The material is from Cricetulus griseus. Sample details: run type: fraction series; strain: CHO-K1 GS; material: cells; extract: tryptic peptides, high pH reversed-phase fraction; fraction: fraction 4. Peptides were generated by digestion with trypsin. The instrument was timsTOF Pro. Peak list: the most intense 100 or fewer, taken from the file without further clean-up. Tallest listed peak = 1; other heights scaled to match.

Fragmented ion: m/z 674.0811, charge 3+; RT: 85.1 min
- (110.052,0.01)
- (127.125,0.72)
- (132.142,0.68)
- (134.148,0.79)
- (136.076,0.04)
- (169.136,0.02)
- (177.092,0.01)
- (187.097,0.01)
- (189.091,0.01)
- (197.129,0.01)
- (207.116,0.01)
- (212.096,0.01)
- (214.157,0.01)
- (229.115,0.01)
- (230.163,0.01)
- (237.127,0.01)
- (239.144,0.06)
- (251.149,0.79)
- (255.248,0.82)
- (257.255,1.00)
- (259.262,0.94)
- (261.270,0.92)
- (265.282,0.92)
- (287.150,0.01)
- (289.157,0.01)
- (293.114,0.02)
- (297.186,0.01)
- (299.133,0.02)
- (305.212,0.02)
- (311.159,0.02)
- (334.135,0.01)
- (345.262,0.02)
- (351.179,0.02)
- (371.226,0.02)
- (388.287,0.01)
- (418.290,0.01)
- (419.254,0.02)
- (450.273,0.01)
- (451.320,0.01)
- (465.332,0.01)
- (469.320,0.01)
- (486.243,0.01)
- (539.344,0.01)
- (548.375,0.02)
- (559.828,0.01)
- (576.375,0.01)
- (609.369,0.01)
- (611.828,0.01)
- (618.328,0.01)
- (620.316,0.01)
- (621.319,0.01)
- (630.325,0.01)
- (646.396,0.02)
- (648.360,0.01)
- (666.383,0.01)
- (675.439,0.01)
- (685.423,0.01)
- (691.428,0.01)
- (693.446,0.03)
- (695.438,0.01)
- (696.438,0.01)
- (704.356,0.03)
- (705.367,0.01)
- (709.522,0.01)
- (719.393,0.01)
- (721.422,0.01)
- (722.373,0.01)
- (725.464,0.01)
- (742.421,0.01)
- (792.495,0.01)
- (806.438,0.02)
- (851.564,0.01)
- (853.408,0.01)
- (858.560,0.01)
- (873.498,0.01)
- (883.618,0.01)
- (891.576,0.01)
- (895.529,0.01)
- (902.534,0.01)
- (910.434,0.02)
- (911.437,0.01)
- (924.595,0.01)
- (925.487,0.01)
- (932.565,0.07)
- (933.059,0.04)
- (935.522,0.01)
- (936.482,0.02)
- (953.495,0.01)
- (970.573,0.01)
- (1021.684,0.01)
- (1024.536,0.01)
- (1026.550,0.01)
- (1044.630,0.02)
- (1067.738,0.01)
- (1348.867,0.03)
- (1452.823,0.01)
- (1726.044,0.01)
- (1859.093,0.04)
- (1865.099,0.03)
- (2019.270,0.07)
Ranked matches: {"(tmtpro)-GGQTASFALK(tmtpro)K(tmtpro)": "90%"}
Modifications: a TMTpro tag on the N-terminus, a TMTpro tag on K10 and a TMTpro tag on K11 | Formula: C73[13C]21H157N17[15N]6O24 | Share of listed intensity explained: 26% | Bonds covered: 8 of 10 | Residues whose order the peaks leave open: G1-G2, Q3-T4
Fragment ions:
  451.320 y1
  883.618 y2
  1067.738 y4
  419.254 b2
  648.360 b4
  719.393 b5
  806.438 b6
  953.495 b7
  1024.536 b8
  792.495 y9-18(2+)
  936.482 b7-17
  305.212 whole tag
  127.125 tag reporter
  132.142 tag reporter
  134.148 tag reporter